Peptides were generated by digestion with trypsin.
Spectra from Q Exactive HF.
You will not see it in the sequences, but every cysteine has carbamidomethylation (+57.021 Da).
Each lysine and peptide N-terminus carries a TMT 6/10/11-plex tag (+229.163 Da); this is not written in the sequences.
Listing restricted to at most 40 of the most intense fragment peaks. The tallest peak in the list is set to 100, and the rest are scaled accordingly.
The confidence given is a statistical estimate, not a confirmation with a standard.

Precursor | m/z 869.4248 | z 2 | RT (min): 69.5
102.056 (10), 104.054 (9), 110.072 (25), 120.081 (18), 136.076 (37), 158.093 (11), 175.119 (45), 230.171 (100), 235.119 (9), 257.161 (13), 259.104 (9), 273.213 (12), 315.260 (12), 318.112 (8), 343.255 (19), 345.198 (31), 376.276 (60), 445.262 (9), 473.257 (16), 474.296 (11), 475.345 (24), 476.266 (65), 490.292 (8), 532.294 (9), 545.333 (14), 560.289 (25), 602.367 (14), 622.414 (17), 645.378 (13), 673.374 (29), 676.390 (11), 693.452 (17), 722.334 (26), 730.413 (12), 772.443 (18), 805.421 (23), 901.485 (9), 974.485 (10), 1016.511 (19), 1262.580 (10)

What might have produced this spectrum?
DQSLVEDMDAMVR
Estimated confidence: 99%

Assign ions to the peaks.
{"230.171": "tag ion", "476.266": "y4+", "175.119": "y1+", "345.198": "b1+", "673.374": "b4+", "722.334": "y6+", "560.289": "b3+", "1016.511": "b7+", "772.443": "b5+", "473.257": "b2+", "645.378": "a4+", "257.161": "y2-NH3+", "158.093": "y1-NH3+", "1262.580": "b9+", "102.056": "imm(E)", "532.294": "a3+", "104.054": "imm(M)", "445.262": "a2+", "901.485": "b6+", "318.112": "int(MDA)"}

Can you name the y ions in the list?
y1, y4 and y6.

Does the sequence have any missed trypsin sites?
No site was missed.